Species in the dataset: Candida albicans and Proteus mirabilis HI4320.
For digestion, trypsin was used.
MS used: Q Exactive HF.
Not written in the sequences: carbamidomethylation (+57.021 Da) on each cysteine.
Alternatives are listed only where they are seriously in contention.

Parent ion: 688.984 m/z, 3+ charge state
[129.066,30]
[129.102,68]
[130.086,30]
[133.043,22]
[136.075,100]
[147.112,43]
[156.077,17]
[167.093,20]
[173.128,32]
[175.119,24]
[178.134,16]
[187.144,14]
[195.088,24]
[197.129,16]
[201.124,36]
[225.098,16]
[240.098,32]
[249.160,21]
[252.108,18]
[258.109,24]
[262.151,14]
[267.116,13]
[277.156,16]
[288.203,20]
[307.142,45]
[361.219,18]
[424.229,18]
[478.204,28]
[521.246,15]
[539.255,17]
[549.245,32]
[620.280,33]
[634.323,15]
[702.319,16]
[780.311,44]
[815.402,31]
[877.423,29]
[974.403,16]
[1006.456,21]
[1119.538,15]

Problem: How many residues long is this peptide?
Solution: Residue count: 18.

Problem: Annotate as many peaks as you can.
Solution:
147.112 y1 +K
307.142 y2 +C
478.204 y4 +GN
549.245 y5 +A
620.280 y6 +A
780.311 y7 +C
201.124 b2 +LS
539.255 b5 +NHS
815.402 b7 +LY
129.102 y1-H2O
130.086 y1-NH3
521.246 b5-H2O
634.323 b6-H2O
173.128 a2
129.066 AG internal
167.093 GH-CO internal
195.088 GH internal
225.098 HS internal
249.160 LY-CO internal
252.108 NH internal
277.156 LY internal
133.043 imm C(cam)
136.075 imm Y

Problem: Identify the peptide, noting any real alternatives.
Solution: LSNHSLYLYGHCAAGNCK
P(correct): 99%
Probably co-isolated: EQIENCEIVSR (2+), giving y1 175.119, b2 258.109, y2 262.151, y3 361.219, y7 877.423, y8 1006.456, y9 1119.538